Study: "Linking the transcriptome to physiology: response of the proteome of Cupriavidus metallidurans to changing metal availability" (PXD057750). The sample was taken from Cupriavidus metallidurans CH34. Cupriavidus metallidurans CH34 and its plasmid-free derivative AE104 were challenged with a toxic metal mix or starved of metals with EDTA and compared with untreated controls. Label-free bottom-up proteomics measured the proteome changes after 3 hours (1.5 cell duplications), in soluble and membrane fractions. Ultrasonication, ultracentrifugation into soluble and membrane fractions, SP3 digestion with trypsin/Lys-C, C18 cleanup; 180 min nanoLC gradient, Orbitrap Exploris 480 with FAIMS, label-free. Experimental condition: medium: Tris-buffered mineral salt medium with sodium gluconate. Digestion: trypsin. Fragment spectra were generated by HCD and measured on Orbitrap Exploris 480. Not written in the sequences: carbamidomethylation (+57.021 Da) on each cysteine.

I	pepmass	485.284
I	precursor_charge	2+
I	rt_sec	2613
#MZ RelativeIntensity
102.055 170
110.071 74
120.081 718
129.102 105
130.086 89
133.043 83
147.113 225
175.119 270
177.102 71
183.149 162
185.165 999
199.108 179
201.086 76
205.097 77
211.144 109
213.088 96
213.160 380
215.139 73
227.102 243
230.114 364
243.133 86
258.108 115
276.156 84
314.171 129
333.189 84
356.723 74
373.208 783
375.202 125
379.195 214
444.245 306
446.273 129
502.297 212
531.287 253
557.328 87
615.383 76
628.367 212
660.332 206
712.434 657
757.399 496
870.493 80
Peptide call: VLEAIAPEK (prob. 0.99)
Modified residues: none | Elemental formula: C44H76N10O14 | Calculated mass: 968.5542 Da | Bonds covered: 8 of 8 | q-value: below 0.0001 | Source protein: Bifunctional protein FolD (folD, Q1LP48)
Ions assigned: E immonium (102.055), y1-H2O (129.102), y1-NH3 (130.086), y1 (147.113), a2 (185.165), internal-PE-CO (199.108), internal-EA (201.086), b2 (213.160), internal-LE-CO (215.139), internal-PE (227.102), internal-LE (243.133), y2 (276.156), internal-LEA (314.171), y3 (373.208), y4 (444.245), y5 (557.328), y6 (628.367), y8 (870.493)